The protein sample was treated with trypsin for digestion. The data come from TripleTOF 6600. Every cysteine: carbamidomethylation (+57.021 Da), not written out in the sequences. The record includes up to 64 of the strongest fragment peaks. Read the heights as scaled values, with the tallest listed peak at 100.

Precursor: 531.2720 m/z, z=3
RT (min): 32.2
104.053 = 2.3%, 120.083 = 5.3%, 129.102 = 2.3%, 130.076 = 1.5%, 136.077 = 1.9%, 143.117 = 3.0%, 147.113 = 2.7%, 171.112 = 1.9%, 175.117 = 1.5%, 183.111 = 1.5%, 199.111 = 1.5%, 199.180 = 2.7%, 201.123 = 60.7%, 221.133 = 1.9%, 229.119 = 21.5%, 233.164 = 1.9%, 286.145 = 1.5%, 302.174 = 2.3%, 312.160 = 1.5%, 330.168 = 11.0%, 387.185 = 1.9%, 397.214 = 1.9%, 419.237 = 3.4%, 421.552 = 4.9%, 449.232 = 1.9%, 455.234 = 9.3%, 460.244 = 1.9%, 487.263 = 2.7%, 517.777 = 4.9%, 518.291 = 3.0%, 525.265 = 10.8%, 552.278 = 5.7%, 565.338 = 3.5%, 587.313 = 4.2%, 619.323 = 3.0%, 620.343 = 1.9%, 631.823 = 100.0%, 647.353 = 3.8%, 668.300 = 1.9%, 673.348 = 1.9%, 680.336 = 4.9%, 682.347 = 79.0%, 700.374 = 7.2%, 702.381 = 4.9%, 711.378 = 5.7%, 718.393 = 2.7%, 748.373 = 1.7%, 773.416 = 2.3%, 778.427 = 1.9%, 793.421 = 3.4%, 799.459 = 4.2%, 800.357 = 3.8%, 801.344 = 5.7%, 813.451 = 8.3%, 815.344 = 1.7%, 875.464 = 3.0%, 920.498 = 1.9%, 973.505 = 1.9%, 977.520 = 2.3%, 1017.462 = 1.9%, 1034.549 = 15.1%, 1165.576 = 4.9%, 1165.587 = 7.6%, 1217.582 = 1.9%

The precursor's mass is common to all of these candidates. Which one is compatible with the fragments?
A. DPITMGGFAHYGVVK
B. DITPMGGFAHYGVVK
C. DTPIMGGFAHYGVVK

B
Matched b and y ions per candidate: 9 for A, 11 for B and 9 for C.

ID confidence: high, 99%
Peak annotations: 631.823 = y12^2+, 682.347 = y13^2+, 201.123 = a2, 229.119 = b2, 1034.549 = y10, 330.168 = b3, 525.265 = precursor-18^3+, 455.234 = y13^3+, 1165.587 = y11, 120.083 = Imm-F, 421.552 = y12^3+, 517.777 = y10^2+, 565.338 = y5, 147.113 = y1, 977.520 = y9, 104.053 = Imm-M, 129.102 = y1-18, 302.174 = a3, 136.077 = Imm-Y, 673.348 = y13-18^2+, 920.498 = y8, 312.160 = b3-18